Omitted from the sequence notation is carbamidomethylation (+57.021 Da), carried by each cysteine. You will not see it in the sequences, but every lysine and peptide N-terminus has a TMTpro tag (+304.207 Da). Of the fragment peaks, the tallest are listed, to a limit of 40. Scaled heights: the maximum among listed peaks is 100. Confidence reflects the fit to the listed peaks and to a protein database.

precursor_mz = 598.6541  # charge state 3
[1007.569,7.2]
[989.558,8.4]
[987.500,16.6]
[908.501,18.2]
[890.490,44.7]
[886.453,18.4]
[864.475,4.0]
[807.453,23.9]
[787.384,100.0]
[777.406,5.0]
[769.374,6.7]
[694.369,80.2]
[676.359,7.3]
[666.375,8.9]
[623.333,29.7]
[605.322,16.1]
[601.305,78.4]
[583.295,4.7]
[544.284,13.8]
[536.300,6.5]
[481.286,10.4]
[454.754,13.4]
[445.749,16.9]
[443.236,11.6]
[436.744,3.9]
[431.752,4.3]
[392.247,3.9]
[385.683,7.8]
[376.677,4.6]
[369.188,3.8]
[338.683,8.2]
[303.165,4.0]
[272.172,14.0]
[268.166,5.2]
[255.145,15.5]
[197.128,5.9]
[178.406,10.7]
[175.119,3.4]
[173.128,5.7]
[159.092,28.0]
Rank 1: SSGSALTVWGTGNPR
Posterior probability: 0.99
Modified residues: only the fixed ones | Calculated mass: 1792.9393 Da | Cleavages seen: 12 of 14 | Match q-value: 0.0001 | Protein match: GDP-L-fucose synthase (GFUS, Q13630) | Residues: 200-214 | Order taken from the database: S2-G3, G12-N13
Peak identities:
159.092 W immonium
175.119 y1
255.145 y2-17
272.172 y2
369.188 y3-17
385.683 y7-17^2+
392.247 b1
443.236 y4
536.300 b3
544.284 y5
583.295 y6-18
601.305 y6
605.322 b4-18
623.333 b4
666.375 a5
676.359 b5-18
694.369 b5
769.374 y7-18
787.384 y7
807.453 b6
886.453 y8
890.490 b7-18
908.501 b7
987.500 y9
989.558 b8-18
1007.569 b8

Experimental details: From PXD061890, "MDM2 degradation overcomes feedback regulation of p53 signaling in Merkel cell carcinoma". The sample material stems from Homo sapiens. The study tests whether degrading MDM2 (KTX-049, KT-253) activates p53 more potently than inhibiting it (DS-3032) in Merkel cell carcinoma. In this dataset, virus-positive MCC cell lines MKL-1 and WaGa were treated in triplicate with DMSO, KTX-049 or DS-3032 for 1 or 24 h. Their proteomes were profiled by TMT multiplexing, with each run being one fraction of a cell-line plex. Digest: trypsin. Data were collected with HCD fragmentation on Orbitrap Fusion Lumos.